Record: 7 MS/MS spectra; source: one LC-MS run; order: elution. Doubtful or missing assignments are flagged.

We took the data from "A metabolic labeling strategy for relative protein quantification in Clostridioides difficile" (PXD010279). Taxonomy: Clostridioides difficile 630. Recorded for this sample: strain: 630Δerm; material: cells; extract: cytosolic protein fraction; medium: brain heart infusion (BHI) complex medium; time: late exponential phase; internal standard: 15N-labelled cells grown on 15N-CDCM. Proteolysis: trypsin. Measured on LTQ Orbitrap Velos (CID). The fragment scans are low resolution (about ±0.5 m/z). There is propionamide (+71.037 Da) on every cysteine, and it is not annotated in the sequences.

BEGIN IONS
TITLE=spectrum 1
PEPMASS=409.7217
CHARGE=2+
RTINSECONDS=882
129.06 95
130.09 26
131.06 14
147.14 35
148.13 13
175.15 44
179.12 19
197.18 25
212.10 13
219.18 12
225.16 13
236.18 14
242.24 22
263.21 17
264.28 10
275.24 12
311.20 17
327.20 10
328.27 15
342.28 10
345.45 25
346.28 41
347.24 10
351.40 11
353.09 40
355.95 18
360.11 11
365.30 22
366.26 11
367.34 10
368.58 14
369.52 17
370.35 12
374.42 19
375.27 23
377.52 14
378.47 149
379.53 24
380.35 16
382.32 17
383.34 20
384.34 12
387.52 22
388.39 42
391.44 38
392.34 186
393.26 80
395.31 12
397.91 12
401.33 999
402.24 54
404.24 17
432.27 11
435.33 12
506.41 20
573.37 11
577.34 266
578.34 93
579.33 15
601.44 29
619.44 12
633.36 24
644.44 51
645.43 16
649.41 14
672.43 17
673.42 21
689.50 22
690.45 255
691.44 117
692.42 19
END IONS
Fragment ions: -
Ranking: no reliable match

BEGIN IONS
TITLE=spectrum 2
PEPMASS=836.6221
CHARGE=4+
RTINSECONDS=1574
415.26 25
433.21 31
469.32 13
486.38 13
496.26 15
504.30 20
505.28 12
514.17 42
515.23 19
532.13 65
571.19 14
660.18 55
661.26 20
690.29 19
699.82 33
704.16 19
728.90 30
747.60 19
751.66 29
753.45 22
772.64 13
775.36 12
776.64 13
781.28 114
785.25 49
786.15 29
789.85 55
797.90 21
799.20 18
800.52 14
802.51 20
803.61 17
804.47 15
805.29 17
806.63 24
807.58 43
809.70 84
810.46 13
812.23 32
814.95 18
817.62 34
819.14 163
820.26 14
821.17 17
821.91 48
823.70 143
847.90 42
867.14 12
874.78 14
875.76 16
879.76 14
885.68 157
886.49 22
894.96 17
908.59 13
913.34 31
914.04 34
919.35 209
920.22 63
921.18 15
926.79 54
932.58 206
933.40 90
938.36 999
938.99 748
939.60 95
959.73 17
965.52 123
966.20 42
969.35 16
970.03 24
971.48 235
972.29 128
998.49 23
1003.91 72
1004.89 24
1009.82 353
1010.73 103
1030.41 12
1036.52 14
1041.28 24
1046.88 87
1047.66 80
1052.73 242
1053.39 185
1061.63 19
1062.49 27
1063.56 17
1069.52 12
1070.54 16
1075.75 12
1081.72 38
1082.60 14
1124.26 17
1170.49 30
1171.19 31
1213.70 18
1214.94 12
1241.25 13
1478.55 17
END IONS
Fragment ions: {"y9": 965.52, "y10 +P": 1062.49, "y23^3": 809.70, "y25^3 +NN": 885.68, "y26^3 +T": 919.35, "y27^3 +G": 938.36, "y28^3 +V": 971.48, "y29^3 +D": 1009.82, "y30^3 +E": 1052.73, "b4": 433.21, "b5 +V": 532.13, "b4-H2O": 415.26, "b5-H2O": 514.17, "b5-H2O M+1": 515.23, "y10 M+1": 1063.56}
Ranking:
1. TSEDVGTNNSSNSNSTNNSDKKPSSEESIEGK 99%
Modifications: none | Calculated mass: 3342.4567 Da | Error: +0.8 ppm | Cleavages seen: 9 of 31

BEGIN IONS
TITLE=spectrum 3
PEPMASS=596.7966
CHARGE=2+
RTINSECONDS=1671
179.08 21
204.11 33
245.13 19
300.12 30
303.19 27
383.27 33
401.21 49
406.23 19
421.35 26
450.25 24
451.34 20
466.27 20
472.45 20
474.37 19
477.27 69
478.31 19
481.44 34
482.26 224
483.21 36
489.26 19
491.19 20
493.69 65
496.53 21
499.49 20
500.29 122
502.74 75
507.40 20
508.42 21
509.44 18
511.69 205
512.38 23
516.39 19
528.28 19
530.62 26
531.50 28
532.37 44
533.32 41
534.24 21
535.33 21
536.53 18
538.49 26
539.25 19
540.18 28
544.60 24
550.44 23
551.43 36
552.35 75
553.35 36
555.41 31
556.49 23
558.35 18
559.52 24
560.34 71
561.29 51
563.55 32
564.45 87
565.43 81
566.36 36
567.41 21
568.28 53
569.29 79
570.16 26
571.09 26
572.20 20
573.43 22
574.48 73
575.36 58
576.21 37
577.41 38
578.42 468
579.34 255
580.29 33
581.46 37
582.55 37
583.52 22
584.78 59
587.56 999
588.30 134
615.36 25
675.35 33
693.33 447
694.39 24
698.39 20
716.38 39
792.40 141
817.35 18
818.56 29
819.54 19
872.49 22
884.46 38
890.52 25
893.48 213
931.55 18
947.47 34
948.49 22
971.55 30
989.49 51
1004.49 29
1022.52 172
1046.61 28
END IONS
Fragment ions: {"y2 +GK": 204.11, "y3 +V": 303.19, "y4 +C": 477.27, "y5 +T": 578.42, "y6 +D": 693.33, "y7 +V": 792.40, "y8 +T": 893.48, "y9 +E": 1022.52, "y9^2": 511.69, "b3 +AVE": 300.12, "b4 +T": 401.21, "b5 +V": 500.29, "b6 +D": 615.36, "b7 +T": 716.38, "b8 +C": 890.52, "b9 +V": 989.49, "b10 +G": 1046.61, "y5-H2O": 560.34, "y6-H2O": 675.35, "y9-H2O": 1004.49, "b4-H2O": 383.27, "b5-H2O": 482.26, "b7-H2O": 698.39, "b8-H2O": 872.49, "b9-H2O": 971.55, "prec-H2O^2": 587.56, "y4 M+1": 478.31, "b5-H2O M+1": 483.21, "y6 M+1": 694.39}
Ranking:
1. AVETVDTCVGK 99%
Modifications: only the fixed ones | Calculated mass: 1191.5805 Da | Error: -1.6 ppm | Cleavages seen: 9 of 10

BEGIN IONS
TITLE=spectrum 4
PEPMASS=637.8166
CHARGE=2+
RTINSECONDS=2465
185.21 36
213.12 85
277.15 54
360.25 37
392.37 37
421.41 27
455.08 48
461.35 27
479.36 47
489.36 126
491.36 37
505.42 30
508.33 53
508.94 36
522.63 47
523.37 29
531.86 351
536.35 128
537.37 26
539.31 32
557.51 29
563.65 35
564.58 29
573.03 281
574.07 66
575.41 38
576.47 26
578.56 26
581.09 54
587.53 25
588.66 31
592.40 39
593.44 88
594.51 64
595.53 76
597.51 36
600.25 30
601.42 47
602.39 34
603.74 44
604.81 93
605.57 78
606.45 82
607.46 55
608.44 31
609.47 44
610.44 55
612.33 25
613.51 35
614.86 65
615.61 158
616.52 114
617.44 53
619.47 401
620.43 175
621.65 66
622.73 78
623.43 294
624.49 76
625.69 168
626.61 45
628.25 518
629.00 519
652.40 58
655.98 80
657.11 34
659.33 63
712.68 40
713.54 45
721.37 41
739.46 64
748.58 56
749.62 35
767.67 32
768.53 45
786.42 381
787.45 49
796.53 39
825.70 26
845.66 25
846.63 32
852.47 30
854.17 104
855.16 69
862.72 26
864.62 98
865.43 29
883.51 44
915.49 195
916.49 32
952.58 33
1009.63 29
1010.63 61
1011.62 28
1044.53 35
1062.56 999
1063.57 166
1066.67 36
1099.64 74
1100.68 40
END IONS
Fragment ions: {"y4": 392.37, "y5 +S": 479.36, "y6 +G": 536.35, "y7 +S": 623.43, "y8 +Y": 786.42, "y9 +E": 915.49, "y10 +F": 1062.56, "y10^2": 531.86, "b2 +IV": 213.12, "b3 +F": 360.25, "b4 +E": 489.36, "b5 +Y": 652.40, "b6 +S": 739.46, "b7 +G": 796.53, "b8 +S": 883.51, "y10-H2O": 1044.53, "b6-H2O": 721.37, "b9-H2O": 952.58, "a2": 185.21, "prec-H2O^2": 629.00, "y6 M+1": 537.37, "y8 M+1": 787.45, "y9 M+1": 916.49, "y10 M+1": 1063.57}
Ranking:
1. IVFEYSGSSASK 99%
Modifications: none | Calculated mass: 1273.6190 Da | Error: -0.3 ppm | Cleavages seen: 7 of 11

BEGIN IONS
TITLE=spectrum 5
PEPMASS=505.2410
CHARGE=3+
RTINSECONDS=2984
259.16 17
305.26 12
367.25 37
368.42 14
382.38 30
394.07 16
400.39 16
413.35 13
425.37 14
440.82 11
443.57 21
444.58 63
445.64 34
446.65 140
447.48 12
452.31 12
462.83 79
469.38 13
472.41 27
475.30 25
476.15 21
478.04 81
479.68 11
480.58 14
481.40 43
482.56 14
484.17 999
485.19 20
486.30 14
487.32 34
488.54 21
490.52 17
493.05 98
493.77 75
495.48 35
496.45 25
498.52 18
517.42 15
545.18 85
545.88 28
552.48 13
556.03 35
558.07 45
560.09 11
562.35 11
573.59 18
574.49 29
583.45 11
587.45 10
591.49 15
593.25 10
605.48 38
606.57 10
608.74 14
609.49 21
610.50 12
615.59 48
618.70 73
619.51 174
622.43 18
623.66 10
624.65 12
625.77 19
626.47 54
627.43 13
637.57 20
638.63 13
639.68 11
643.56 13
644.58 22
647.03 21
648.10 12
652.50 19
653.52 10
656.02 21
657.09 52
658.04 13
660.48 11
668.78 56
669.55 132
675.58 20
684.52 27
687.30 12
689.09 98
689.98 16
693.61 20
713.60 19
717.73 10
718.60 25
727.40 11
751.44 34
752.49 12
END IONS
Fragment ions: {"y5": 475.30, "y7 +EM(+15.99)": 751.44, "y12^2": 689.09, "b7^2": 446.65, "y7 M+1": 752.49}
Ranking:
1. HM(+15.99)DIIHEM(+15.99)AVTGK 99%
Modifications: oxidation on M2 and oxidation on M8 | Calculated mass: 1512.7065 Da | Error: -3.5 ppm | Cleavages seen: 4 of 12

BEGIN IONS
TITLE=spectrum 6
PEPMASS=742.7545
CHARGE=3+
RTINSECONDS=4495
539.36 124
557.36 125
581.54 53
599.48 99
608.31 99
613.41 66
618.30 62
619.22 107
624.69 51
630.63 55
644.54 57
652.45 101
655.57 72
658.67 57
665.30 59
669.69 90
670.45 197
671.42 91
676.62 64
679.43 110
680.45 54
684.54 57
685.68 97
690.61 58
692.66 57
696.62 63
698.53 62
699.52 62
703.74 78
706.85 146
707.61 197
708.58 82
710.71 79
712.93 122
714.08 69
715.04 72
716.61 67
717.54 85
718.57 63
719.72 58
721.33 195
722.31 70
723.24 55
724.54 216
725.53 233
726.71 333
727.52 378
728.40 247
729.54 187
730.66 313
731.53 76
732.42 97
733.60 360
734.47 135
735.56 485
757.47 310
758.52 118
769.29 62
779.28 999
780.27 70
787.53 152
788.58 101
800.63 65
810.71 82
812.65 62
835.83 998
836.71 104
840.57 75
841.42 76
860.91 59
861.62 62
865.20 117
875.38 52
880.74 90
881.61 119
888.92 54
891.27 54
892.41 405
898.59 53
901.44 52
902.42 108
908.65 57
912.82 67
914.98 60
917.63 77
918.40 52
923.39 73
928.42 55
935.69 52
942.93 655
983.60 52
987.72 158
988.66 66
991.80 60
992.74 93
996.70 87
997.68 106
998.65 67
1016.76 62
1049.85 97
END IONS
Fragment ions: {"y6": 727.52, "y7 +I": 840.57, "y8 +F": 987.72, "y13^2": 735.56, "y14^2 +S": 779.28, "y15^2 +I": 835.83, "y16^2 +L": 892.41, "y17^2 +T": 942.93, "y19^2 +DV": 1049.85, "b6": 557.36, "b7 +I": 670.45, "b8 +S": 757.47, "b6-H2O": 539.36, "b7-H2O": 652.45, "b7 M+1": 671.42, "b8 M+1": 758.52, "y8 M+1": 988.66}
Ranking:
1. GADVTLISGPTNLFIPQNLKK 99%
Modifications: none | Calculated mass: 2225.2420 Da | Error: -0.1 ppm | Cleavages seen: 9 of 20

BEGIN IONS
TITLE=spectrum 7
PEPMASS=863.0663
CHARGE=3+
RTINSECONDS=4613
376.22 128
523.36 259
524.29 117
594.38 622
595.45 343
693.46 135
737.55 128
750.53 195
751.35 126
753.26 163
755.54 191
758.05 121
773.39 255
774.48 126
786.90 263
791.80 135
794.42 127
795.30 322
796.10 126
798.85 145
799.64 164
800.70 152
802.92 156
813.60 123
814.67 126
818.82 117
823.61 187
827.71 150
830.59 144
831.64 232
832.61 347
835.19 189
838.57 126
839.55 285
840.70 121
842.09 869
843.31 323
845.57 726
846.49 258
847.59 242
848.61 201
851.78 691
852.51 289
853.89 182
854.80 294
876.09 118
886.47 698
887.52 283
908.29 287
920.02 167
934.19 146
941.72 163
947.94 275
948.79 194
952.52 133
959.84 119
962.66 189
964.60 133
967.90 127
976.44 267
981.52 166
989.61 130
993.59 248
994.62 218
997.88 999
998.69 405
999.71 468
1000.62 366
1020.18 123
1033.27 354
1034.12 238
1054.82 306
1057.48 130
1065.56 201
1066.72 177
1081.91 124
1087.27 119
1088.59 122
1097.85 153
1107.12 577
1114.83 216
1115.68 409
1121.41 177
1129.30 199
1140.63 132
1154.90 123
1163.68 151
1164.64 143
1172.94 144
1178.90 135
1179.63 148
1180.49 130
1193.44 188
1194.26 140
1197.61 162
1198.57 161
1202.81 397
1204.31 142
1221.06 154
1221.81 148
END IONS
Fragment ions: {"y4": 376.22, "y5 +F": 523.36, "y6 +A": 594.38, "y7 +V": 693.46, "y8 +G": 750.53, "y10 +EN": 993.59, "y11 +F": 1140.63, "y12 +G": 1197.61, "y14^2 +FE": 737.55, "y15^2 +D": 795.30, "y16^2 +I": 851.78, "y17^2 +I": 908.29, "b8": 773.39, "b9 +I": 886.47, "b10 +I": 999.71, "b18^2": 947.94, "b19^2 +V": 997.88, "b20^2 +A": 1033.27, "b10-H2O": 981.52, "y5 M+1": 524.29, "b8 M+1": 774.48, "b9 M+1": 887.52, "b10 M+1": 1000.62}
Ranking:
1. ALEDGDTAIIDFEGFENGVAFDGGK 99%
Modifications: none | Calculated mass: 2586.1762 Da | Error: +0.3 ppm | Cleavages seen: 12 of 24